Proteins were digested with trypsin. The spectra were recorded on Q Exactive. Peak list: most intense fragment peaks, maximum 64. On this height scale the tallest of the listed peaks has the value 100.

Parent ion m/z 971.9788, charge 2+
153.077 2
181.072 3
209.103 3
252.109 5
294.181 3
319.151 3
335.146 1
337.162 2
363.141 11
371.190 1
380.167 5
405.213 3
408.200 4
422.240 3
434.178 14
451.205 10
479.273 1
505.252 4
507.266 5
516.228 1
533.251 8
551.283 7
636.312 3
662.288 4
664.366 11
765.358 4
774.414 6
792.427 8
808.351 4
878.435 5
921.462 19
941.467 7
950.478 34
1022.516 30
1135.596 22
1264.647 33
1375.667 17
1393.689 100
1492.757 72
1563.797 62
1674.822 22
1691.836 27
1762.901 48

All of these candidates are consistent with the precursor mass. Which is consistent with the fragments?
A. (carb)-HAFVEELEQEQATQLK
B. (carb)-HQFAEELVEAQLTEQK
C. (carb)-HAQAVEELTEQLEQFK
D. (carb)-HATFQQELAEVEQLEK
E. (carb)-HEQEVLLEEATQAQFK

It is C, (carb)-HAQAVEELTEQLEQFK.

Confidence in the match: 0.90
Peaks accounted for: 153.077 -> a1, 181.072 -> b1, 252.109 -> b2, 294.181 -> y2, 363.141 -> b3-NH3, 371.190 -> internal EQL, 380.167 -> b3, 405.213 -> y3-NH3, 422.240 -> y3, 434.178 -> b4-NH3, 451.205 -> b4, 533.251 -> b5-NH3, 551.283 -> y4, 662.288 -> b6-NH3, 664.366 -> y5, 774.414 -> y6-H2O, 792.427 -> y6, 808.351 -> b7, 921.462 -> y7, 1022.516 -> y8, 1135.596 -> y9, 1264.647 -> y10, 1375.667 -> b12-NH3, 1393.689 -> y11, 1492.757 -> y12, 1563.797 -> y13, 1674.822 -> y14-NH3, 1691.836 -> y14, 1762.901 -> y15